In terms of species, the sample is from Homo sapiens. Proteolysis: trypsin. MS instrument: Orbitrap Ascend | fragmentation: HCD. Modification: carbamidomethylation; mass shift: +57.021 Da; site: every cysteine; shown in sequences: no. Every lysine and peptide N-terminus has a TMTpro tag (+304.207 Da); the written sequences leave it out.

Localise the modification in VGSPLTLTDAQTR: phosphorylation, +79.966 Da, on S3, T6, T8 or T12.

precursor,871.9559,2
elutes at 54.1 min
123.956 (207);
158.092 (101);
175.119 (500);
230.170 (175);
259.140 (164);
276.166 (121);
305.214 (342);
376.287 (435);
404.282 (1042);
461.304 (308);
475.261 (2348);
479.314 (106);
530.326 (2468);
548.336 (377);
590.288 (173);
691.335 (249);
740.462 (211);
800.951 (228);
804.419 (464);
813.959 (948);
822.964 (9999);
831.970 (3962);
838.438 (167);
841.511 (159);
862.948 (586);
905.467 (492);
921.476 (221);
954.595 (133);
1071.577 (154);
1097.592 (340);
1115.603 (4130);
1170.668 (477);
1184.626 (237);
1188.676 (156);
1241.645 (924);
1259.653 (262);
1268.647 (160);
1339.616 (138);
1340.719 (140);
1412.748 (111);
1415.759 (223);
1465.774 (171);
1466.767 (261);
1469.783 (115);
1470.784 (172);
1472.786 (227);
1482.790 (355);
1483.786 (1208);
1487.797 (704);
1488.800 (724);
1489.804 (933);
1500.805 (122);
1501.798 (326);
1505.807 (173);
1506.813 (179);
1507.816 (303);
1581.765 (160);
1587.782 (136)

S3 is the site: VGS(+79.97)PLTLTDAQTR. Evidence: b(5) at 838.438, y(8) at 905.467 and y(10) at 1115.603. Fits S3. Does not fit T6. S3 accounts for y(7) at 804.419, y(8) at 905.467 and y(10) at 1115.603, which T8 cannot do. y(4) at 475.261, y(8) at 905.467 and y(10) at 1115.603 will fit S3 but will not fit T12.

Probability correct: 0.99
Fragment ions: y(1) +R at 175.119 | y(2) +T at 276.166 | y(4) +AQ at 475.261 | y(5) +D at 590.288 | y(6) +T at 691.335 | y(7) +L at 804.419 | y(8) +T at 905.467 | y(10) +PL at 1115.603 | y(12) +GS(+79.97) at 1339.616 | b(1) +V at 404.282 | b(2) +G at 461.304 | b(5) +S(+79.97)PL at 838.438 | b(9) at 1268.647 | y(1)-NH3 at 158.092 | y(2)-NH3 at 259.140 | y(10)-H2O at 1097.592 | y(11)-H3PO4 at 1184.626 | y(12)-H3PO4 at 1241.645 | b(3)-H3PO4 at 530.326 | b(5)-H3PO4 at 740.462 | b(6)-H3PO4 at 841.511 | b(6)-H2O at 921.476 | b(7)-H3PO4 at 954.595 | b(9)-H3PO4 at 1170.668 | a(1) at 376.287 | prec-H3PO4++ at 822.964 | prec-H2O++ at 862.948 | whole tag at 305.214